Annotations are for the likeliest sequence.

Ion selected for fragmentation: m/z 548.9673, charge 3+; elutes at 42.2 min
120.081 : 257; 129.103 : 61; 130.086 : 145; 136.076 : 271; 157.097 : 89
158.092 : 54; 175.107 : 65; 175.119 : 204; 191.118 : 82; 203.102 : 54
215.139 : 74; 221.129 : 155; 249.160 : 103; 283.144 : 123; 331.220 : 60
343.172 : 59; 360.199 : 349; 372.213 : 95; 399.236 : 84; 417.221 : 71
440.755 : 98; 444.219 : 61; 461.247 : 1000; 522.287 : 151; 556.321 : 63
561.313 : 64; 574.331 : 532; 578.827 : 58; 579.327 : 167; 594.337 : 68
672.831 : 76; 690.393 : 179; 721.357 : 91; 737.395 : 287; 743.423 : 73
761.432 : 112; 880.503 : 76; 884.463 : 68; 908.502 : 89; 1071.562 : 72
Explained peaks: 120.081 F immonium, 136.076 Y immonium, 158.092 y1-NH3, 175.119 y1, 191.118 b3-H2O++, 215.139 a2, 343.172 y4-NH3, 360.199 y4, 372.213 b6-H2O++, 399.236 b3, 444.219 y5-NH3, 461.247 y5, 556.321 y6-H2O, 574.331 y6, 690.393 b5, 737.395 y7, 743.423 b6-H2O, 761.432 b6, 880.503 a7, 884.463 y8, 908.502 b7, 1071.562 b8
Best hit: LERYKAFYITGGAR
Posterior probability: 99%
Modified residues: none
Formula: C76H117N21O20
Theoretical neutral mass: 1643.8784 Da
Precursor error: +1.0 ppm
Backbone bonds with an ion: 8 of 13
Protein: Arylsulfatase G (ARSG, Q96EG1)
Residues: 425-438
Neutral mass: 1643.880 Da
Order not shown by the fragments: L1-R3, Y4-K5, G11-A13

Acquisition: The sample originates from Homo sapiens. Cleavage enzyme: trypsin. Fragmentation = HCD.